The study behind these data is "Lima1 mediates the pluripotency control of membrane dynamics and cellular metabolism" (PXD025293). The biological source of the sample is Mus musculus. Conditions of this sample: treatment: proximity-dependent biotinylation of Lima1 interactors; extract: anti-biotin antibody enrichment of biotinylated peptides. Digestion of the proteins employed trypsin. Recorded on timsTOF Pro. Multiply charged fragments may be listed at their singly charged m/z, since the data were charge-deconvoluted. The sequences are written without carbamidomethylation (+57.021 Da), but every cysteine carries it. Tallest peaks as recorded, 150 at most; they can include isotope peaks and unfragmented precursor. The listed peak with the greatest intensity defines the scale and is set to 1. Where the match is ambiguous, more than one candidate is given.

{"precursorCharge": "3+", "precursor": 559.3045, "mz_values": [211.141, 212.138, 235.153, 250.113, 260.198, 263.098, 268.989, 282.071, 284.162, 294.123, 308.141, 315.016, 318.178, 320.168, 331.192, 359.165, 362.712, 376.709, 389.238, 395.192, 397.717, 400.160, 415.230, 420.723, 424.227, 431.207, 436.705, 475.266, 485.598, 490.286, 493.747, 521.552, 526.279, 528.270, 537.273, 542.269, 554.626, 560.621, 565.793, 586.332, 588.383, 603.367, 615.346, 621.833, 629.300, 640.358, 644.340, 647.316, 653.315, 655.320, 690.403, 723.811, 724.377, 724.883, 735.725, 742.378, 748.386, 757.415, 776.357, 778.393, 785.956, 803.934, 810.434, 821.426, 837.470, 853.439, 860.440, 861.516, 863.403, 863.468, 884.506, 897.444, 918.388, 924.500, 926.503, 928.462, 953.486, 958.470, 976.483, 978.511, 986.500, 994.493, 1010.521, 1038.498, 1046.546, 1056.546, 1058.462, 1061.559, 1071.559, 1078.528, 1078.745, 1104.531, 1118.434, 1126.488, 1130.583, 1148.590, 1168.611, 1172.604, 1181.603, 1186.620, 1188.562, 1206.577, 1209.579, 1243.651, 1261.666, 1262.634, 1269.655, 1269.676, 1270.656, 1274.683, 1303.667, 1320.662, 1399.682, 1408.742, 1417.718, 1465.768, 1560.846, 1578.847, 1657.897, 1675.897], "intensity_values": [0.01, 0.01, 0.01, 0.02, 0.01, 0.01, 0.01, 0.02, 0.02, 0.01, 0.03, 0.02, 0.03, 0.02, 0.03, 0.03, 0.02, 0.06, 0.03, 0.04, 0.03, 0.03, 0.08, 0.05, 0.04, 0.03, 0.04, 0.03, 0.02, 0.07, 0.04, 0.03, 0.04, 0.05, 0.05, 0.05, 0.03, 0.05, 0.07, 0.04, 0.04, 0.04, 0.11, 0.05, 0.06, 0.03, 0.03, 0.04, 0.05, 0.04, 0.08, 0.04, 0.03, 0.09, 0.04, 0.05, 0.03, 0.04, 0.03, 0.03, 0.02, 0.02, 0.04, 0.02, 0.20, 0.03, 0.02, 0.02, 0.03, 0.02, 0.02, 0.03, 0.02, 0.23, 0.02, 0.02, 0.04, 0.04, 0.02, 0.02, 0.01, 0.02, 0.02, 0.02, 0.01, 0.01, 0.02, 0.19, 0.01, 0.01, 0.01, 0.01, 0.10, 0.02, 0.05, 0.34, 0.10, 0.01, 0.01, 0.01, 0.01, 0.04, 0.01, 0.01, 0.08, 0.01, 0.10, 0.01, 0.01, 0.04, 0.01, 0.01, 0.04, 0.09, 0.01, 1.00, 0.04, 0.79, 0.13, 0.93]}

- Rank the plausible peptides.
  PLGFISHSFSLTELK (prob. 99%)

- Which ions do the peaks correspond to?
  260.198	y2
389.238	y3
490.286	y4
603.367	y5
690.403	y6
837.470	y7
924.500	y8
1061.559	y9
1148.590	y10
1261.666	y11
1408.742	y12
1465.768	y13
1578.847	y14
211.141	b2
415.230	b4
615.346	b6
376.709	b7(2+)
986.500	b9
537.273	b10(2+)
1186.620	b11
644.340	b12(2+)
1130.583	y10-18
565.793	y10-18(2+)
1243.651	y11-18
724.377	y13-18(2+)
1560.846	y14-18
821.426	b8-18
528.270	b10-18(2+)
1168.611	b11-18
1269.655	b12-18
1675.897	prec
318.178	LGF internal
1270.656	b12-18+i

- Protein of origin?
  RIKEN cDNA 2700097O09 gene (2700097O09Rik, Q6PGK3), residues 118 to 132.